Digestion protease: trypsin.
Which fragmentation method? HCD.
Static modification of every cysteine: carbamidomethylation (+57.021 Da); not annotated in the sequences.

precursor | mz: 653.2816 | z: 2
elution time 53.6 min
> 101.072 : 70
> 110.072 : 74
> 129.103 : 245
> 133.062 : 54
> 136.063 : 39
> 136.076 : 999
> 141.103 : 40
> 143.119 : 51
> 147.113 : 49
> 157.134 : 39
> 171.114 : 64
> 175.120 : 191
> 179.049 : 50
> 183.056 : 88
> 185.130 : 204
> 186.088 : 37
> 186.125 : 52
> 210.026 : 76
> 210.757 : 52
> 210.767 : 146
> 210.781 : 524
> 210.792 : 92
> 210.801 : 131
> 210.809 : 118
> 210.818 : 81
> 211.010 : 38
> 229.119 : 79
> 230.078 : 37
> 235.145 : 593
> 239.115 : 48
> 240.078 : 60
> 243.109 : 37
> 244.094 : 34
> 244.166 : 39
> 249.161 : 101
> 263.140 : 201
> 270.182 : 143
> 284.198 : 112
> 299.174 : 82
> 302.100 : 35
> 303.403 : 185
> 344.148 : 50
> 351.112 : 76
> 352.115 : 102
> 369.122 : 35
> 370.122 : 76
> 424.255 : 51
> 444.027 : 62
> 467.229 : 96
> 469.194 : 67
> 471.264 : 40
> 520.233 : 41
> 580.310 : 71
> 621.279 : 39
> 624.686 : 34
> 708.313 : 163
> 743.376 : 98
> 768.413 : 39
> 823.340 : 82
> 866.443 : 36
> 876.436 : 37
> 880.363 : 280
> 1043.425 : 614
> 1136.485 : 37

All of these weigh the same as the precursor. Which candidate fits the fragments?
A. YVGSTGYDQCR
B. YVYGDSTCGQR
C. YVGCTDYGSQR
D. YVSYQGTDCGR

B, sequence YVYGDSTCGQR. b and y ions matched in the spectrum: 3 for A, 8 for B, 3 for C and 3 for D.

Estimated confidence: very strong, 99%
Fragment ions: imm Q = 101.072 | imm Y = 136.076 | y1+ = 175.120 | GQ internal = 186.088 | a2+ = 235.145 | b2+ = 263.140 | y4+ = 520.233 | y5+ = 621.279 | y6+ = 708.313 | y7+ = 823.340 | y8+ = 880.363 | y9+ = 1043.425